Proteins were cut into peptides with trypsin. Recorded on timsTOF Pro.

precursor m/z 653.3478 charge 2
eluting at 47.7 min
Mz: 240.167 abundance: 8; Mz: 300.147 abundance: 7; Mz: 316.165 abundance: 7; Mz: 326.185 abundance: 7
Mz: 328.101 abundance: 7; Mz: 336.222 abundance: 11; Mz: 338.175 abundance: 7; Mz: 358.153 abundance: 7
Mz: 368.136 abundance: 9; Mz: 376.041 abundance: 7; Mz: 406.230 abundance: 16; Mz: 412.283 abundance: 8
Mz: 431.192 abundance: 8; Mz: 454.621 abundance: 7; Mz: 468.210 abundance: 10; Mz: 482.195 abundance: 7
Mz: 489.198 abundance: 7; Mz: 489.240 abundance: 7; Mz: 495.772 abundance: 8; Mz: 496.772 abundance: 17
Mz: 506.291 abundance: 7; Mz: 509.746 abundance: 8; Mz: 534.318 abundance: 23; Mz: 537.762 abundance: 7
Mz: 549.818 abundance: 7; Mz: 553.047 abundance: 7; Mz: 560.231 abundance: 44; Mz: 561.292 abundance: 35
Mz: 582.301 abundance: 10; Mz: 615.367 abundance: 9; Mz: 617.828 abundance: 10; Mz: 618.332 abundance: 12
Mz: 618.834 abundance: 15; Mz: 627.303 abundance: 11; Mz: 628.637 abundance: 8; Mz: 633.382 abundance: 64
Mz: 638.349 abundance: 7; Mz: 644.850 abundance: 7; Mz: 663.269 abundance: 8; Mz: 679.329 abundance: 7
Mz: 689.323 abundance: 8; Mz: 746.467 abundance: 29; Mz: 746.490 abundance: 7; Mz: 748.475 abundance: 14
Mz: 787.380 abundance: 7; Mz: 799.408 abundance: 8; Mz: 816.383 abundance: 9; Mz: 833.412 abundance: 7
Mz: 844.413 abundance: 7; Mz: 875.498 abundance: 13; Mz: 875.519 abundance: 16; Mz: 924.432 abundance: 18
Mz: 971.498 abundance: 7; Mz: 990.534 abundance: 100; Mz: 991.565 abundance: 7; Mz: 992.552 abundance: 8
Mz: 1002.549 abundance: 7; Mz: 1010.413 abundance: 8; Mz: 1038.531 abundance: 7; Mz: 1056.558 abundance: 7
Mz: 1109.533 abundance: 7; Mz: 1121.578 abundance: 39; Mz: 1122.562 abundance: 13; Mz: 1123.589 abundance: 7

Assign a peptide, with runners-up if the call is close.
- ALMDEIVKATSK (prob. 0.99)

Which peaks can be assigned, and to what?
316.165 → b3
406.230 → y4
431.192 → b4
489.198 → LMDE internal
495.772 → y9++
534.318 → y5
560.231 → b5
561.292 → y10++
615.367 → y6-H2O
617.828 → y11++
618.332 → y11++ isotope
618.834 → y11++ 2nd isotope
633.382 → y6
746.467 → y7
875.519 → y8
971.498 → b9
990.534 → y9
1121.578 → y10

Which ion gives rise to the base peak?
m/z 990.534 is labelled y9, which refers to the last 9 residues (DEIVKATSK), charge 1+.

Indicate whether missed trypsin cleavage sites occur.
Uncut after K8; total 1.

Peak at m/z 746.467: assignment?
For m/z 746.467, the assignment is y7: the last 7 residues (IVKATSK), charge 1+.